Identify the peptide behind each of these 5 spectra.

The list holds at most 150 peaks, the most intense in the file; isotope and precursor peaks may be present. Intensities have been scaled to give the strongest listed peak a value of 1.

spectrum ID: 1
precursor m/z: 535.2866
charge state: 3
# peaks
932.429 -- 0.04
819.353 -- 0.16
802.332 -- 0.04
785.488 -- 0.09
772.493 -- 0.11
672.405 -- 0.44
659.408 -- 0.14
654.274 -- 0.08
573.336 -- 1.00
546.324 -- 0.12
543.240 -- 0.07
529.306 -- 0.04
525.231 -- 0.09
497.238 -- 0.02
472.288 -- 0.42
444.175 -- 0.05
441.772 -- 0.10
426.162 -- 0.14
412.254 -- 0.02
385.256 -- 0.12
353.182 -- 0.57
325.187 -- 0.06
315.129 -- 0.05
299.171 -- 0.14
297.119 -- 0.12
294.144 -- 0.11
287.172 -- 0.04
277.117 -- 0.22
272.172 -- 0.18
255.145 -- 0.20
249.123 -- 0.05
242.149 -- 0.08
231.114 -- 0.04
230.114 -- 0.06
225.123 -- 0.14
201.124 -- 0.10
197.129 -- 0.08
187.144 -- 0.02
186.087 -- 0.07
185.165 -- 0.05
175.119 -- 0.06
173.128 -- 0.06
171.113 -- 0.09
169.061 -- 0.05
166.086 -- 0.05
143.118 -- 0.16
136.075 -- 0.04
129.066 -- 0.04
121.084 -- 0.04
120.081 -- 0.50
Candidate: EGQEVEFLVTSLPR 0.90
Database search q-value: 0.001 | Organism: Mus musculus | Observed mass: 1602.838 Da
Peak annotations:
m/z 175.119: y1
m/z 272.172: y2
m/z 385.256: y3
m/z 472.288: y4
m/z 573.336: y5
m/z 287.172: y5^2+
m/z 672.405: y6
m/z 785.488: y7
m/z 315.129: b3
m/z 444.175: b4
m/z 543.240: b5
m/z 819.353: b7
m/z 932.429: b8
m/z 255.145: y2-17
m/z 169.061: b2-18
m/z 297.119: b3-18
m/z 426.162: b4-18
m/z 525.231: b5-18
m/z 654.274: b6-18
m/z 802.332: b7-17
m/z 173.128: internal VT-28
m/z 186.087: internal GQ
m/z 201.124: internal VT
m/z 249.123: internal EF-28
m/z 277.117: internal EF
m/z 120.081: imm F
m/z 121.084: imm F isotope

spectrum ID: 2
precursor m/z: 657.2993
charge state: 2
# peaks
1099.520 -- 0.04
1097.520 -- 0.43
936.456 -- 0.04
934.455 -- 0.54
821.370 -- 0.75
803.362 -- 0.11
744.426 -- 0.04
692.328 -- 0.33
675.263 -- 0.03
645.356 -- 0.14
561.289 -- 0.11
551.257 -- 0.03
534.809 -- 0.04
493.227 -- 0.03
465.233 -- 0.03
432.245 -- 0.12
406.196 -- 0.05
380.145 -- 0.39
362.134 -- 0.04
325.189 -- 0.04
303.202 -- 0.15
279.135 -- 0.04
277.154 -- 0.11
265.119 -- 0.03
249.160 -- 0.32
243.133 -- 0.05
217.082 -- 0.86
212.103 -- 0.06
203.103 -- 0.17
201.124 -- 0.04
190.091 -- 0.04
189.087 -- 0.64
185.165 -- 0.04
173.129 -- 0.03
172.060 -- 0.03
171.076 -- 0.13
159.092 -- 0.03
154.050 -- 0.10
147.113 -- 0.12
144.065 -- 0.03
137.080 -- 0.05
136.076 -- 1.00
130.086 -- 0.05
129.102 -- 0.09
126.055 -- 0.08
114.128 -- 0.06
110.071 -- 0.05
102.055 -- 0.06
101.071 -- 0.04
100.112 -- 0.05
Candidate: SEYLEMEEGVK 0.99
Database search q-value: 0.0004 | Organism: Mus musculus | Observed mass: 1312.584 Da
Peak annotations:
m/z 147.113: y1
m/z 303.202: y3
m/z 432.245: y4
m/z 561.289: y5
m/z 692.328: y6
m/z 821.370: y7
m/z 934.455: y8
m/z 1097.520: y9
m/z 217.082: b2
m/z 380.145: b3
m/z 493.227: b4
m/z 129.102: y1-18
m/z 130.086: y1-17
m/z 803.362: y7-18
m/z 362.134: b3-18
m/z 189.087: a2
m/z 465.233: a4
m/z 243.133: internal LE
m/z 249.160: internal YL-28
m/z 277.154: internal YL
m/z 406.196: internal EYL
m/z 102.055: imm E
m/z 136.076: imm Y
m/z 137.080: imm Y isotope
m/z 190.091: a2 isotope

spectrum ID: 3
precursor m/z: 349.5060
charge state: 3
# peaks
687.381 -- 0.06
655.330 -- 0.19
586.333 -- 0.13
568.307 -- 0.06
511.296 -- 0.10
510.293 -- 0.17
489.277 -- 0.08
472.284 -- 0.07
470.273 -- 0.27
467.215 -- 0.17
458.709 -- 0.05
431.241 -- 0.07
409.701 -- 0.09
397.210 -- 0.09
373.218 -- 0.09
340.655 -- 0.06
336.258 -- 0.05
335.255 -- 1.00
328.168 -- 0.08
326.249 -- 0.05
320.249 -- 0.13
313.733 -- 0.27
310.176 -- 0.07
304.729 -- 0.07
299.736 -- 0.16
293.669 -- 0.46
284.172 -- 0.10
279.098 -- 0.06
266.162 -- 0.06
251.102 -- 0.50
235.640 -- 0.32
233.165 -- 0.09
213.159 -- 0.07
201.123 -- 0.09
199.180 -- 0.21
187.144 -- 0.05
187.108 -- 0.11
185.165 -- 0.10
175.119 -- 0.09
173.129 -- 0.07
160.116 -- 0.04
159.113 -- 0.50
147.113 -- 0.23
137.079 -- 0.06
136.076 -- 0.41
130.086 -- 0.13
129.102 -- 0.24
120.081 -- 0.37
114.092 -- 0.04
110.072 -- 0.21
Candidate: IDYSHFHK 0.99
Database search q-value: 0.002 | Organism: Mus musculus | Observed mass: 1045.496 Da
Peak annotations:
m/z 147.113: y1
m/z 284.172: y2
m/z 431.241: y3
m/z 655.330: y5
m/z 328.168: y5^2+
m/z 409.701: y6^2+
m/z 467.215: y7^2+
m/z 129.102: y1-18
m/z 130.086: y1-17
m/z 266.162: y2-18
m/z 201.123: a2
m/z 110.072: imm H
m/z 120.081: imm F
m/z 136.076: imm Y
m/z 137.079: imm Y isotope

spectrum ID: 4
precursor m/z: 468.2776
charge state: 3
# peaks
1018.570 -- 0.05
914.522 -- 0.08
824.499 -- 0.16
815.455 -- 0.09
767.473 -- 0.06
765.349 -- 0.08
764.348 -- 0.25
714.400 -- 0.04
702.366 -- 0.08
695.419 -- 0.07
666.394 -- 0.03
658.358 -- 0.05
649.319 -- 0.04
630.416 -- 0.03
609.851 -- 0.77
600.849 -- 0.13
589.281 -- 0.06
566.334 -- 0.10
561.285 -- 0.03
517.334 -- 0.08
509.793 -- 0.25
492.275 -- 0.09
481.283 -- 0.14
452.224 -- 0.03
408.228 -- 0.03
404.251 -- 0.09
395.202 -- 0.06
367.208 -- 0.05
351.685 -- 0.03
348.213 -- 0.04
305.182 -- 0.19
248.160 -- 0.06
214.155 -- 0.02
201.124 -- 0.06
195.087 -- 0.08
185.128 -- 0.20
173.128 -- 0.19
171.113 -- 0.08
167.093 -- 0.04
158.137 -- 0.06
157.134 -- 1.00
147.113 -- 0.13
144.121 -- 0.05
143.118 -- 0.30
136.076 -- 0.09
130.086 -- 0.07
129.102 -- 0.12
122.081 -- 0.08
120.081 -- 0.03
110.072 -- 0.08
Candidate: AISLGHGHILVGTK 0.99
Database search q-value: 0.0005 | Organism: Mus musculus | Observed mass: 1401.811 Da
Peak annotations:
m/z 147.113: y1
m/z 248.160: y2
m/z 305.182: y3
m/z 404.251: y4
m/z 517.334: y5
m/z 630.416: y6
m/z 767.473: y7
m/z 824.499: y8
m/z 481.283: y9^2+
m/z 1018.570: y10
m/z 509.793: y10^2+
m/z 566.334: y11^2+
m/z 609.851: y12^2+
m/z 666.394: y13^2+
m/z 185.128: b2
m/z 129.102: y1-18
m/z 130.086: y1-17
m/z 600.849: y12-18^2+
m/z 157.134: a2
m/z 143.118: internal LG-28
m/z 167.093: internal GH-28
m/z 171.113: internal LG
m/z 173.128: internal IS-28
m/z 195.087: internal GH
m/z 201.124: internal IS
m/z 395.202: internal SLGH
m/z 110.072: imm H
m/z 144.121: internal LG-28 isotope
m/z 158.137: a2 isotope

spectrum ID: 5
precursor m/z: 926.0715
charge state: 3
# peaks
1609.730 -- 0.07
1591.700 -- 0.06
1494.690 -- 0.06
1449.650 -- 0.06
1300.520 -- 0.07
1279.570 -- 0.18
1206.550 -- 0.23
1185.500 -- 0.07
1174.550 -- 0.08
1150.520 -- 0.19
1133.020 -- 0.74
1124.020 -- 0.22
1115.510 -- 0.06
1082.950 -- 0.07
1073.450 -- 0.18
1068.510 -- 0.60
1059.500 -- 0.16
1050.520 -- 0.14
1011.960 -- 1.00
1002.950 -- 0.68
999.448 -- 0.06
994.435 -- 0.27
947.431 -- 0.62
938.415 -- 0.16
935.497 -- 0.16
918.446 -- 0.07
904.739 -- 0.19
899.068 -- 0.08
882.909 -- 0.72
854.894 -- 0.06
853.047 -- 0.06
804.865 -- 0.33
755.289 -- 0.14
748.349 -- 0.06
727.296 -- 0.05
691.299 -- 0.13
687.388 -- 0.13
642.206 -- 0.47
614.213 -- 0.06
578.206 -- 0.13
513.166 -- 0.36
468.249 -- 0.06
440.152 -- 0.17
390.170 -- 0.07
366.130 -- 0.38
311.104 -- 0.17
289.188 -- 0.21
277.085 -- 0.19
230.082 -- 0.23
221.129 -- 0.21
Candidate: SDYM[+15.9949]EIQEGVNNSNEDFREENLK 0.90
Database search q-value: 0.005 | Organism: Mus musculus | Observed mass: 2775.193 Da
Peak annotations:
m/z 935.497: y7
m/z 468.249: y7^2+
m/z 1050.520: y8
m/z 1494.690: y12
m/z 804.865: y13^2+
m/z 882.909: y15^2+
m/z 947.431: y16^2+
m/z 366.130: b3
m/z 513.166: b4
m/z 642.206: b5
m/z 755.289: b6
m/z 1591.700: y13-17
m/z 938.415: y16-18^2+
m/z 1002.950: y17-17^2+
m/z 1059.500: y18-17^2+
m/z 1124.020: y19-17^2+
m/z 578.206: b5-64
m/z 614.213: a5
m/z 727.296: a6
m/z 904.739: prec-64^3+
m/z 277.085: internal M[+15.9949]E
m/z 311.104: internal YM[+15.9949]
m/z 390.170: internal M[+15.9949]EI

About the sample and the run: Sampled organism(s): Mus musculus. Peptides were generated by digestion with trypsin. MS used: Q Exactive.